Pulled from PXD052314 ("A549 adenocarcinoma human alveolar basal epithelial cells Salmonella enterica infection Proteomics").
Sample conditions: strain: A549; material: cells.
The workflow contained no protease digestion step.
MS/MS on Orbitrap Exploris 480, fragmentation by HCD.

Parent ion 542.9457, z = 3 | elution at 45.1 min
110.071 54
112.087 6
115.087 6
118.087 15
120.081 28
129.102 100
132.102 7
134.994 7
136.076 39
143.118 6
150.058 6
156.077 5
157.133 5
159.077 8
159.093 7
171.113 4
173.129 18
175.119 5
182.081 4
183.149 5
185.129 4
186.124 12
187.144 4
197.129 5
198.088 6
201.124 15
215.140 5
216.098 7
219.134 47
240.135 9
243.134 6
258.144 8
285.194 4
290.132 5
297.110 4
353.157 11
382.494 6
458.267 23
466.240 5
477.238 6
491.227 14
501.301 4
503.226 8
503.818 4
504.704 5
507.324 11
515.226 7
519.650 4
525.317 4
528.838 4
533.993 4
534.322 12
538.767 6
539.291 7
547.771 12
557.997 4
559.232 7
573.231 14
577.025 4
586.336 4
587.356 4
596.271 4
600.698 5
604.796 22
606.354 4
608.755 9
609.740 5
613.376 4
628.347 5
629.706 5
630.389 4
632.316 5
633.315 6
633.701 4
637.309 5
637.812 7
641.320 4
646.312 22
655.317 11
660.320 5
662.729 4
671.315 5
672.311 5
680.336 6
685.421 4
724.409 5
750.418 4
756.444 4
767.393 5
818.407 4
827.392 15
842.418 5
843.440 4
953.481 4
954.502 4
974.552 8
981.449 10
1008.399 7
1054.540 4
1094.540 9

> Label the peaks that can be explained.
* 118.087 = y1 +V
* 219.134 = y2 +T
* 216.098 = b2 +TN
* 353.157 = b3 +H
* 466.240 = b4 +I
* 660.320 = b6 +GH
* 981.449 = b9 +TGY
* 491.227 = b9^2+
* 1094.540 = b10 +L
* 547.771 = b10^2+
* 604.796 = b11^2+ +N
* 655.317 = b12^2+ +T
* 201.124 = y2-H2O
* 198.088 = b2-H2O
* 538.767 = b10-H2O^2+
* 646.312 = b12-H2O^2+
* 110.071 = immonium H
* 136.076 = immonium Y

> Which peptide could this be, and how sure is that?
TNHIGHTGYLNTVTV (99%)

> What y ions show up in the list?
y1 and y2.

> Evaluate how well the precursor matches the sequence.
The calculated m/z is 542.9460, so the error is -0.6 ppm.

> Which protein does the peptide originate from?
Small ribosomal subunit protein RACK1 (RACK1, P63244, Homo sapiens), residues 186 to 200.